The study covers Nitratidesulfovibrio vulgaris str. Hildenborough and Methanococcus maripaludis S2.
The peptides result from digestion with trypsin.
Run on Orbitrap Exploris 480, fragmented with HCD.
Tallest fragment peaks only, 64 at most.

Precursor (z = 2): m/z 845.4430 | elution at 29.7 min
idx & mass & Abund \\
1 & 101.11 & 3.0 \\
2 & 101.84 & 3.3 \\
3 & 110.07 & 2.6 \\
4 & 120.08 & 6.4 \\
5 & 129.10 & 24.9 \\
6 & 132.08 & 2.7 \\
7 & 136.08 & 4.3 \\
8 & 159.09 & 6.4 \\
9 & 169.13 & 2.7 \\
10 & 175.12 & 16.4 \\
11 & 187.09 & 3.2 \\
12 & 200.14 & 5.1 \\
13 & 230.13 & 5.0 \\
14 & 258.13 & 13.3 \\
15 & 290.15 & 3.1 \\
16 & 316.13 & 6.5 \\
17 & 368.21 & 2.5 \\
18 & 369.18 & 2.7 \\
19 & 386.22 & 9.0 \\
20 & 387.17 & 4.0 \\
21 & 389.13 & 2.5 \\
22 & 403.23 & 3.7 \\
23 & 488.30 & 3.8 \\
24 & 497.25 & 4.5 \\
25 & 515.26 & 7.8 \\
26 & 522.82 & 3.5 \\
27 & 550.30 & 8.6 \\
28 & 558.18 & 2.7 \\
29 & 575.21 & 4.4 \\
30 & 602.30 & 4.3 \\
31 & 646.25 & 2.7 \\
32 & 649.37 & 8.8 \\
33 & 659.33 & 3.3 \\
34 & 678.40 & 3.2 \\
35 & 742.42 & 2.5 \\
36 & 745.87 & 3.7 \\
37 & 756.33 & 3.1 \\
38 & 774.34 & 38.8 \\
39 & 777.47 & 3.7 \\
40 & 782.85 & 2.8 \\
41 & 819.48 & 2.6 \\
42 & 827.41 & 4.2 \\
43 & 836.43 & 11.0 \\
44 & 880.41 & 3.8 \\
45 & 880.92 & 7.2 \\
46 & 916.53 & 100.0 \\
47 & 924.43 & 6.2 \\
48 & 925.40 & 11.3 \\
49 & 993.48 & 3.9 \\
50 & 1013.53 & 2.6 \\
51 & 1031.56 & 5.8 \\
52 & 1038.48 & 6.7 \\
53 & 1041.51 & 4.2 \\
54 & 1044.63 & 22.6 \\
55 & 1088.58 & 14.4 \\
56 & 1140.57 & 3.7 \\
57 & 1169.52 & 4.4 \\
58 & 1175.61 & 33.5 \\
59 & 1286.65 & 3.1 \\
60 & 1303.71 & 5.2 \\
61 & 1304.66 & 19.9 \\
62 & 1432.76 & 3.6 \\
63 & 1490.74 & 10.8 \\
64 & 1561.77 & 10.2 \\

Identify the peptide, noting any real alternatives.
1. KAWESGDPGIVFIDR, 0.99

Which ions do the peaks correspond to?
- 916.53: y8
- 774.34: b7
- 1175.61: y11
- 1304.66: y12
- 175.12: y1
- 1088.58: y10
- 258.13: int. AW
- 836.43: parent-H2O++
- 1490.74: y13
- 1561.77: y14
- 386.22: b3
- 649.37: y5
- 550.30: y4
- 515.26: b4
- 316.13: int. WE
- 159.09: W immonium
- 120.08: F immonium
- 1031.56: y9
- 200.14: b2
- 230.13: int. AW-CO
- 497.25: b4-H2O
- 602.30: b5
- 1041.51: b10
- 387.17: int. AWE
- 745.87: y13++
- 1140.57: b11
- 403.23: y3
- 290.15: y2
- 1286.65: y12-H2O
- 756.33: b7-H2O
- 101.11: a1
- 819.48: y7
- 368.21: b3-H2O
- 389.13: int. ESGD

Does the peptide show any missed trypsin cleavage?
1 (after K1).